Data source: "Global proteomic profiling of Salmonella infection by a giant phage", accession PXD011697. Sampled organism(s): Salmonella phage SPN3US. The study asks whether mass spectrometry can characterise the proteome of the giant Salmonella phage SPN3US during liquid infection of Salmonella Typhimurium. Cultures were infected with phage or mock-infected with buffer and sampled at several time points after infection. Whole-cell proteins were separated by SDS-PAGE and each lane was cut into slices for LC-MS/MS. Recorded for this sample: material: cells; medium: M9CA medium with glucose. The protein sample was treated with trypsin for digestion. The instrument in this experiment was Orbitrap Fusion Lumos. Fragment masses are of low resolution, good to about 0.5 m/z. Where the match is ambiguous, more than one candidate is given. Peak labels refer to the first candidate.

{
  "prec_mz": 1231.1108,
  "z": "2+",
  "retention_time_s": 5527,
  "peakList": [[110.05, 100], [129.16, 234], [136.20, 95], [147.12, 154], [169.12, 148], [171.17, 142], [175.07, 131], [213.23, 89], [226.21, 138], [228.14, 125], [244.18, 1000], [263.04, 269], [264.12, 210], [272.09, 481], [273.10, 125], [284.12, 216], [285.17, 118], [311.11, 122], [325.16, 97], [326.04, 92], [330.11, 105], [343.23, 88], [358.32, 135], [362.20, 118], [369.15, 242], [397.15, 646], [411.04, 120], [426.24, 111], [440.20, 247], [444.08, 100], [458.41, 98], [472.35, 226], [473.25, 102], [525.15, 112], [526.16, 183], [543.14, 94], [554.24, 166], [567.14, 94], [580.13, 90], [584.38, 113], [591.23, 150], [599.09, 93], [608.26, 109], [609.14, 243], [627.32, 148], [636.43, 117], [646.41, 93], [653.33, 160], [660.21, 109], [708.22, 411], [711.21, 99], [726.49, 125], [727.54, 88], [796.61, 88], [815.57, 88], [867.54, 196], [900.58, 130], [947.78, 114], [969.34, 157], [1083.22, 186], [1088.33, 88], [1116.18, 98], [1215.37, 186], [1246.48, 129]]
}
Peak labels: 147.12 y1 | 244.18 y2 | 343.23 y3 | 440.20 y4 | 554.24 y5 | 796.61 y7 | 867.54 y8 | 1246.48 y11 | 284.12 b3 | 397.15 b4 | 526.16 b5 | 627.32 b6 | 726.49 b7 | 969.34 b9 | 1215.37 b11 | 129.16 y1-H2O | 226.21 y2-H2O | 325.16 y3-H2O | 609.14 b6-H2O | 708.22 b7-H2O | 369.15 a4 | 136.20 immonium Y
First choice: EN[-17.0265]GIETVKDFVYTDAELNPVPK
How sure: 70%
Observed mass: 2460.207 Da